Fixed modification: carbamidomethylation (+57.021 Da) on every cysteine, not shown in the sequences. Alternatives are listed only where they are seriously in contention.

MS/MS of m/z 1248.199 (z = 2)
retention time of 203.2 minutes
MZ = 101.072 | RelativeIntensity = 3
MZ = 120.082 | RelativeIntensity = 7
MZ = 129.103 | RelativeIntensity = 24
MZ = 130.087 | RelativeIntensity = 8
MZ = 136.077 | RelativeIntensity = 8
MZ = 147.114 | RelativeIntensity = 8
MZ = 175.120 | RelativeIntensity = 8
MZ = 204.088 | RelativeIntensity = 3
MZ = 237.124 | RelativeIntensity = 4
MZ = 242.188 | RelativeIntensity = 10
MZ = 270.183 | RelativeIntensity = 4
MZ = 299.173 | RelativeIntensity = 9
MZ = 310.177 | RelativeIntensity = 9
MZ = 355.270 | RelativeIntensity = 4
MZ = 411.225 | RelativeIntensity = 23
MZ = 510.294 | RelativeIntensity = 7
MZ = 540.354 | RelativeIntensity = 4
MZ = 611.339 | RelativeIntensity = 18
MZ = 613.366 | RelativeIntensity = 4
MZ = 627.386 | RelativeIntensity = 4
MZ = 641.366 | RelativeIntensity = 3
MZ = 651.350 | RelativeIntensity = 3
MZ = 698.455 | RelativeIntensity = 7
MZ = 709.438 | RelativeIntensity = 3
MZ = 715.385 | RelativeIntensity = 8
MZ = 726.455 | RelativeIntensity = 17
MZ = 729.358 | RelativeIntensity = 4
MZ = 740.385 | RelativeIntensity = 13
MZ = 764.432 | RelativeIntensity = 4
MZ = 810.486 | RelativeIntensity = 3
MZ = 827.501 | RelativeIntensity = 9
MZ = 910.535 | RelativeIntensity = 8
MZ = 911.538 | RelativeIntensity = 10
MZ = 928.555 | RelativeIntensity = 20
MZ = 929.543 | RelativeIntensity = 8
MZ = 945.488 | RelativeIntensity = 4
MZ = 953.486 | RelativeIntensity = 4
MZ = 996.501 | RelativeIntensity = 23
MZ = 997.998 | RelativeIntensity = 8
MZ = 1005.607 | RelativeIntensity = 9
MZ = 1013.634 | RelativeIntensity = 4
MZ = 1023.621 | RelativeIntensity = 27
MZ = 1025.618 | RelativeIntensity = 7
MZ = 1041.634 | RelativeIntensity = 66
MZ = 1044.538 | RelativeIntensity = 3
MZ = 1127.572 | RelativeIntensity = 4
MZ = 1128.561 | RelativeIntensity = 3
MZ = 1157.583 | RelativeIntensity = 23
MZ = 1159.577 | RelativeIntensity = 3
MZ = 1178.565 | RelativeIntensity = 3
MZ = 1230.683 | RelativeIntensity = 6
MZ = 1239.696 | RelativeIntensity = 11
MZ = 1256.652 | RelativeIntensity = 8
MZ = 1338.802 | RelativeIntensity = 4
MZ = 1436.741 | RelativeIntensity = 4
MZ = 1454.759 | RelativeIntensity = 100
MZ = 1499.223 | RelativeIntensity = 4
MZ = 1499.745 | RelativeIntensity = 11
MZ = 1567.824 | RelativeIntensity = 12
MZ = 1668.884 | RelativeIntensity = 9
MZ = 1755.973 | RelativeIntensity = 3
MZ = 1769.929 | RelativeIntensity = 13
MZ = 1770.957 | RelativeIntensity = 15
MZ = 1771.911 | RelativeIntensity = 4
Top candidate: LKLGQSVTTIPTVGFNVETVTYK (0.99)
Modified residues: none | Molecular formula: C114H187N27O35 | Matched intensity: 75% | Backbone bonds with an ion: 17 of 22 | Protein: ADP-ribosylation factor 6 (ARF6, P62330) | Protein positions: 33-55 | Taxon: Homo sapiens | Order not shown by the fragments: L1-K2, G4-Q5, P11-T12, G14-F15, N16-V17
Annotated peaks:
147.114 → y(1)+
310.177 → y(2)+
411.225 → y(3)+
510.294 → y(4)+
611.339 → y(5)+
740.385 → y(6)+
953.486 → y(8)+
1157.583 → y(10)+
1256.652 → y(11)+
1454.759 → y(13)+
1567.824 → y(14)+
1668.884 → y(15)+
1769.929 → y(16)+
242.188 → b(2)+
355.270 → b(3)+
540.354 → b(5)+
627.386 → b(6)+
726.455 → b(7)+
827.501 → b(8)+
928.555 → b(9)+
1041.634 → b(10)+
1338.802 → b(13)+
129.103 → y(1)-H2O+
130.087 → y(1)-NH3+
1436.741 → y(13)-H2O+
709.438 → b(7)-NH3+
810.486 → b(8)-NH3+
910.535 → b(9)-H2O+
1023.621 → b(10)-H2O+
698.455 → a(7)+
1013.634 → a(10)+
1239.696 → parent-NH3++
299.173 → internal LGQ
101.072 → imm(Q)
120.082 → imm(F)
136.077 → imm(Y)

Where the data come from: The analysed material came from Homo sapiens. Digest: trypsin. MS2 fragmentation method: HCD.